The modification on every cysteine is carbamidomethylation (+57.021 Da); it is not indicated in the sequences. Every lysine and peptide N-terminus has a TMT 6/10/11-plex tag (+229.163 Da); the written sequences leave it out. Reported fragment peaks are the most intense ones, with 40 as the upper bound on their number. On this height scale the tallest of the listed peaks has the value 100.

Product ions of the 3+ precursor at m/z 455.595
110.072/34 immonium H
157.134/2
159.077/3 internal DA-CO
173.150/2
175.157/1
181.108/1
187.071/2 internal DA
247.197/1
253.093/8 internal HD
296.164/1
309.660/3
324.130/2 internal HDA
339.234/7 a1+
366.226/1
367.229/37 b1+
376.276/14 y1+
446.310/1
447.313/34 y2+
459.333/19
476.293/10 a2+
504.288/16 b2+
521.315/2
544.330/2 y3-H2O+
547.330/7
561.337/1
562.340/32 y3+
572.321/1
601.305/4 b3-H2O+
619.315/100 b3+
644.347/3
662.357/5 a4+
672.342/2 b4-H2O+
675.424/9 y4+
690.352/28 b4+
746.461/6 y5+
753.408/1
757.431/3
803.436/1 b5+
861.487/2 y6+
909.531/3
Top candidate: HHDALDAK
Conf.: 0.99
PTMs: only the fixed ones
Elemental formula: C54[13C]8H99N15[15N]2O17
Calculated monoisotopic mass: 1363.7614 Da
Bond coverage: 7 of 7
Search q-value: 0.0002
From protein: GTP cyclohydrolase 1 type 2 homolog (SAV1559, P67272)
Location: 308-315
Neutral mass: 1363.763 Da

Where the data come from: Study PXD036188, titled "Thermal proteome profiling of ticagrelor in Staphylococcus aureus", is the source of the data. The sample originates from Staphylococcus aureus. Experimental condition: tmt mix: ticagrelor doses and temperatures (2D thermal proteome profiling). Protein digestion was performed with trypsin. The mass spectrometer was Q Exactive.